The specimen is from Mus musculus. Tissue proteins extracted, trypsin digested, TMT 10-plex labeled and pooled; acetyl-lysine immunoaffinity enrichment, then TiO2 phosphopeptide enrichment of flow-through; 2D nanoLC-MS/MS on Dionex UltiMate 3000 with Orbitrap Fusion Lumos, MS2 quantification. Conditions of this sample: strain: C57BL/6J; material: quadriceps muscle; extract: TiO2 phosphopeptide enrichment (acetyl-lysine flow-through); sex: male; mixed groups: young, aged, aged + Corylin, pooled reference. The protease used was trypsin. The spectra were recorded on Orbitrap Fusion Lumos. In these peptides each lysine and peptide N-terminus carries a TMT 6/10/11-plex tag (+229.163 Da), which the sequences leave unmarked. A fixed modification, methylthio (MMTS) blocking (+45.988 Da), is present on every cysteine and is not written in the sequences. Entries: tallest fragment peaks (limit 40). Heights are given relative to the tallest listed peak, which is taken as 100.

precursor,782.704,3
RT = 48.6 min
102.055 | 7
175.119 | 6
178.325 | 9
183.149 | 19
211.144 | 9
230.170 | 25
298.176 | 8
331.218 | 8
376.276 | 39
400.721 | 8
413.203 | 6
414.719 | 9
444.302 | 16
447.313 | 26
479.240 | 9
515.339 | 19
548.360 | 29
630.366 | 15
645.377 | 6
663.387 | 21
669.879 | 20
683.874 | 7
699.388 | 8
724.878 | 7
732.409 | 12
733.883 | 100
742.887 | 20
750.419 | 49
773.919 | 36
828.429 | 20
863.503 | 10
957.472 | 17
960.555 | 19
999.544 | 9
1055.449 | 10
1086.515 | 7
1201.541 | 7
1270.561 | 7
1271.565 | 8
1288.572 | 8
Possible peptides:
1. TIADS[Phospho]EEEDSPLSDTAK [confident, 99%]
Molecular formula: C89[13C]8H159N20[15N]2O42P | Monoisotopic mass: 2345.0929 Da | Share of listed intensity explained: 62% | Bond coverage: 12 of 16 | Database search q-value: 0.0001 | Precursor neutral mass: 2345.090 Da
Peak identities: immonium E = 102.055 | int PL-CO = 183.149 | int PL = 211.144 | tag ion = 230.170 | int SPL = 298.176 | b1 = 331.218 | y1 = 376.276 | int DSPL = 413.203 | b2 = 444.302 | y2 = 447.313 | b3 = 515.339 | y3 = 548.360 | b4 = 630.366 | y4-H2O = 645.377 | y4 = 663.387 | b5-H3PO4 = 699.388 | y5-H2O = 732.409 | y5 = 750.419 | b6-H3PO4 = 828.429 | y6 = 863.503 | b7-H3PO4 = 957.472 | y7 = 960.555 | b7 = 1055.449 | b8-H3PO4 = 1086.515 | b9-H3PO4 = 1201.541 | b10-H3PO4 = 1288.572